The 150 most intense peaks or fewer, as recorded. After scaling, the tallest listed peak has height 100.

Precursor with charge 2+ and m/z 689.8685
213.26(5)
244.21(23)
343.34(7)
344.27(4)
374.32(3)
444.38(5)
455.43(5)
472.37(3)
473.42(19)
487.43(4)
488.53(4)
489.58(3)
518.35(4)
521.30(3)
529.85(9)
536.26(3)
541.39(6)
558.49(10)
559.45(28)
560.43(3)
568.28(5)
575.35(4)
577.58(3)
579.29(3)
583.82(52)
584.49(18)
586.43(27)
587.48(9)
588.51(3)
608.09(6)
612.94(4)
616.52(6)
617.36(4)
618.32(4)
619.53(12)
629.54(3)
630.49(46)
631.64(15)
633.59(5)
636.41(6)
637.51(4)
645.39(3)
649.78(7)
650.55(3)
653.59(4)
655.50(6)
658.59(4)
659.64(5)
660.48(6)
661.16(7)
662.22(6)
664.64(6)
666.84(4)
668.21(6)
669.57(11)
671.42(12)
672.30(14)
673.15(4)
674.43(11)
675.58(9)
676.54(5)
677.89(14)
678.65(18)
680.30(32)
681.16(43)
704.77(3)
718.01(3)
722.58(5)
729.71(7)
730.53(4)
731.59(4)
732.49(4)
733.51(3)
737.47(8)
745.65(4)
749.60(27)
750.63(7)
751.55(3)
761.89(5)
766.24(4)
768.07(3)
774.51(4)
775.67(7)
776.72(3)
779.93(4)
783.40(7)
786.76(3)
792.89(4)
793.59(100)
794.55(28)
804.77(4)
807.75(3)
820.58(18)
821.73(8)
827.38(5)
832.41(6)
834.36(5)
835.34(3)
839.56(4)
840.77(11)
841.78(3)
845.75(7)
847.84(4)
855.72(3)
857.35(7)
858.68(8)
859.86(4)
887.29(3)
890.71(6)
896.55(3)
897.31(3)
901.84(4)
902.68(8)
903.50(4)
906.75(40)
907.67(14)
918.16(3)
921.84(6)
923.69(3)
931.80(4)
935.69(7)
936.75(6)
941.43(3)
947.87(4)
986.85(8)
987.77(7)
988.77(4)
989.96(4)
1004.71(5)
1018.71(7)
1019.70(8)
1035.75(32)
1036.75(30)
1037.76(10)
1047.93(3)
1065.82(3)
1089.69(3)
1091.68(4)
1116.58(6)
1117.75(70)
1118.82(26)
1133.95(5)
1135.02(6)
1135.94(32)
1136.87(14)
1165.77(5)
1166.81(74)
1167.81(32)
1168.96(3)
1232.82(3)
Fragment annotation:
ion	m/z
y2	244.21
y3	343.34
y4	444.38
y5	559.45
y6	630.49
y7	793.59
y8	906.75
y9	1035.75
y10	1166.81
y10^2	583.82
b2	213.26
b4	473.42
b5	586.43
b6	749.60
b7	820.58
b8	935.69
b10	1135.94
b11	1232.82
b4-H2O	455.43
b6-H2O	731.59
b10-H2O	1117.75
a5	558.49
precursor-H2O^2	681.16
y5 13C	560.43
b5 13C	587.48
y6 13C	631.64
b6 13C	750.63
y7 13C	794.55
b7 13C	821.73
y8 13C	907.67
b10-H2O 13C	1118.82
b10 13C	1136.87
y10 13C	1167.81
Leading candidate: IVMELYADTVPK (near certain)
Mods: none | Chemical formula: C63H103N13O19S | Theoretical neutral mass: 1377.7214 Da | Mass error: +0.8 ppm | Backbone bonds with an ion: 10 of 11 | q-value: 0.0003 | From protein: Peptidyl-prolyl cis-trans isomerase (SELMODRAFT_165790, D8QXE2) | Protein positions: 21-32 | Measured neutral mass: 1377.722 Da | Residues whose order the peaks leave open: I1-V2

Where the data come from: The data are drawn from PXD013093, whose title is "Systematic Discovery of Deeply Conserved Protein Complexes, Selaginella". Taxon: Selaginella moellendorffii. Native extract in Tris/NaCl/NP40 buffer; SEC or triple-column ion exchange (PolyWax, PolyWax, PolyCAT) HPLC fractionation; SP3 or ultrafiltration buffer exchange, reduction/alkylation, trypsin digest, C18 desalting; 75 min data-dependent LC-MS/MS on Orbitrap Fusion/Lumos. The sample: run type: fraction series; material: green tissue; extract: native protein extract, size exclusion chromatography; fraction: SEC fraction 30. Proteins were digested with trypsin. For these measurements the instrument was Orbitrap Fusion Lumos. MS2 resolution: low (0.5 m/z tolerance).